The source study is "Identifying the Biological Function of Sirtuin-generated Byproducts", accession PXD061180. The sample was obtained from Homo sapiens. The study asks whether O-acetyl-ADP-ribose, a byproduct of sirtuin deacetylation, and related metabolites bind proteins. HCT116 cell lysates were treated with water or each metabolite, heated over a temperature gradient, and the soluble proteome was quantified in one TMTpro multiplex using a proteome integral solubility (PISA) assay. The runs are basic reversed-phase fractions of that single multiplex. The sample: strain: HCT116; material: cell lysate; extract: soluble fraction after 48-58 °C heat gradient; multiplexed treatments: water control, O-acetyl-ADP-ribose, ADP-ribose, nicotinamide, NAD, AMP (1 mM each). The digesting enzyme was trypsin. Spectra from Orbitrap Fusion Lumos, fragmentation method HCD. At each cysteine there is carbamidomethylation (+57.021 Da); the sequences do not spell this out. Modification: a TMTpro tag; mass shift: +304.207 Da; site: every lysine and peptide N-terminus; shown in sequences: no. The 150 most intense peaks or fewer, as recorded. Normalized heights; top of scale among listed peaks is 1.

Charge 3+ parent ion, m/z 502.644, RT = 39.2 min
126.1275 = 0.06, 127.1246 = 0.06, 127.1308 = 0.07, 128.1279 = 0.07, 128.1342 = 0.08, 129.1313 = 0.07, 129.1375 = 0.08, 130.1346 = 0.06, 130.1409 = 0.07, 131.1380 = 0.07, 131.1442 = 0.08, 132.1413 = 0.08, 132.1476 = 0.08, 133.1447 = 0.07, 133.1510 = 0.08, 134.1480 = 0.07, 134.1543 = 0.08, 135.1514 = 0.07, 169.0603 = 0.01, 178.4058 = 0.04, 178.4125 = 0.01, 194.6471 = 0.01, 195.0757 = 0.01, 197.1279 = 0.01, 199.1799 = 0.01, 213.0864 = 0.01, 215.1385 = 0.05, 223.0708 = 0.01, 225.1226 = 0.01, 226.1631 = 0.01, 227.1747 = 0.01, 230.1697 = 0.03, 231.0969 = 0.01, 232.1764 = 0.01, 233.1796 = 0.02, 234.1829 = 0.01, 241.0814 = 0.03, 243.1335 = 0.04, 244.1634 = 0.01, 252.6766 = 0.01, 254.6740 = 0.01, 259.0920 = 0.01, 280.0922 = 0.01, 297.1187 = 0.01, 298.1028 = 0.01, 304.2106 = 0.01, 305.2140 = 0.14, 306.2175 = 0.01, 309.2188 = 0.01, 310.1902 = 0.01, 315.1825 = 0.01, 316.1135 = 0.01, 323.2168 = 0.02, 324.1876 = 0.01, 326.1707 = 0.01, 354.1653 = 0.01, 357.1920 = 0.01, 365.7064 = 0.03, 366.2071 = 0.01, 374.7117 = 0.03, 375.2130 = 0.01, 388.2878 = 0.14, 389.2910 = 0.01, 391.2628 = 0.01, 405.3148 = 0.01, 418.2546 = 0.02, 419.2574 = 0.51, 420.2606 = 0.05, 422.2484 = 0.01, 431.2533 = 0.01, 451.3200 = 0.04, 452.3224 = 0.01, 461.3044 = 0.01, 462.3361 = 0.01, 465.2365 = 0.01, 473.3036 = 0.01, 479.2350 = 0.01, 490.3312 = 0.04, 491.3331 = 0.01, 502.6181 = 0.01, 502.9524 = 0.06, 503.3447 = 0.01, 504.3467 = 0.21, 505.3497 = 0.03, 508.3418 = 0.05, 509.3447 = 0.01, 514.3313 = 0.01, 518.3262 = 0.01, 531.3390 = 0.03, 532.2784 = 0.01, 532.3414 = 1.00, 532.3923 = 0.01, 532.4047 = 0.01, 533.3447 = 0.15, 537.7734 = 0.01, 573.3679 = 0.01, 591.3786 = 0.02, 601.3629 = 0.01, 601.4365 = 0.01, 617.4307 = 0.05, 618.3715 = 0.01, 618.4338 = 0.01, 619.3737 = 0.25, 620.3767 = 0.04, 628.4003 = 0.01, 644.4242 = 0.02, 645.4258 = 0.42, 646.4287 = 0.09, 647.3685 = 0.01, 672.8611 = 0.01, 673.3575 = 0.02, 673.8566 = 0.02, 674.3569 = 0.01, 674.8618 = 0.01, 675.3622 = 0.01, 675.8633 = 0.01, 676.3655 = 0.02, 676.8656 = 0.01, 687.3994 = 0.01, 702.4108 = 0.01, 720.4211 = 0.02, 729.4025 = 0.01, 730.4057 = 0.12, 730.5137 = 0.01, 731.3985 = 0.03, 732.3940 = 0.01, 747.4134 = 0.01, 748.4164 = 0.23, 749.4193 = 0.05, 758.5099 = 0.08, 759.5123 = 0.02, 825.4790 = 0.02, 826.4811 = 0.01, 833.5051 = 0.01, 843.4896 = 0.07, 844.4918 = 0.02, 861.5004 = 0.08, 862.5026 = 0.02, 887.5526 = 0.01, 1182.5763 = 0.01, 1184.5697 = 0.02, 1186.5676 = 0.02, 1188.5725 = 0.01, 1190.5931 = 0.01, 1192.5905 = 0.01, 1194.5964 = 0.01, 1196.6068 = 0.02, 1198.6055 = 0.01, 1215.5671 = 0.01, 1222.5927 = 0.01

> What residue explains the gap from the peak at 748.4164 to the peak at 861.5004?
Here the gap is 113.0840, a match for leucine or isoleucine (L/I) with its residue mass of 113.0841.

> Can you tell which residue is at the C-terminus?
Lysine, written K.

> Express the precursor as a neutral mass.
A neutral mass of 1504.910 Da follows from (m/z − 1.00728) × 3.

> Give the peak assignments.
126.1275 (reporter ion); 127.1246 (reporter ion); 127.1308 (reporter ion); 128.1279 (reporter ion); 128.1342 (reporter ion); 129.1313 (reporter ion); 129.1375 (reporter ion); 130.1346 (reporter ion); 130.1409 (reporter ion); 131.1380 (reporter ion); 131.1442 (reporter ion); 132.1413 (reporter ion); 132.1476 (reporter ion); 133.1447 (reporter ion); 133.1510 (reporter ion); 134.1480 (reporter ion); 134.1543 (reporter ion); 135.1514 (reporter ion); 169.0603 (internal E(-h2o)G); 199.1799 (internal II-CO); 213.0864 (internal EE(-h2o)-CO); 215.1385 (internal LE-CO); 223.0708 (internal EE(-h2o)-H2O); 225.1226 (internal LE-H2O); 226.1631 (y1++); 227.1747 (internal II); 241.0814 (internal EE(-h2o)); 243.1335 (internal LE); 254.6740 (y2++); 280.0922 (internal EE(-h2o)G-H2O); 298.1028 (internal EE(-h2o)G); 305.2140 (tag ion); 306.2175 (tag ion isotope); 310.1902 (y3++); 354.1653 (internal LEE(-h2o)); 365.7064 (y4-H2O++); 366.2071 (y4-H2O++ isotope); 374.7117 (y4++); 375.2130 (y4++ isotope); 391.2628 (a1); 419.2574 (b1); 420.2606 (b1 isotope); 422.2484 (y5-H2O++); 431.2533 (y5++); 451.3200 (y1); 452.3224 (y1 isotope); 490.3312 (y2-H2O); 491.3331 (y2-H2O isotope); 504.3467 (a2); 505.3497 (a2 isotope); 508.3418 (y2); 509.3447 (y2 isotope); 514.3313 (b2-H2O); 532.3414 (b2); 533.3447 (b2 isotope); 601.3629 (y3-H2O); 617.4307 (a3); 618.4338 (a3 isotope); 619.3737 (y3); 620.3767 (y3 isotope); 628.4003 (b3-NH3); 645.4258 (b3); 646.4287 (b3 isotope); 730.4057 (y4-H2O); 730.5137 (a4); 748.4164 (y4); 749.4193 (y4 isotope); 758.5099 (b4); 759.5123 (b4 isotope); 843.4896 (y5-H2O); 844.4918 (y5-H2O isotope); 861.5004 (y5); 862.5026 (y5 isotope); 887.5526 (b5)

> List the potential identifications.
NIILEE(-h2o)GK
Certainty: 90%

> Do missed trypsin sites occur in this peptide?
Zero.

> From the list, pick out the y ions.
y1, y2, y3, y4 and y5.

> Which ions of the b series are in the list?
b1, b2, b3, b4 and b5.

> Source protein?
Cofilin-1 (CFL1, P23528), residues 46 to 53.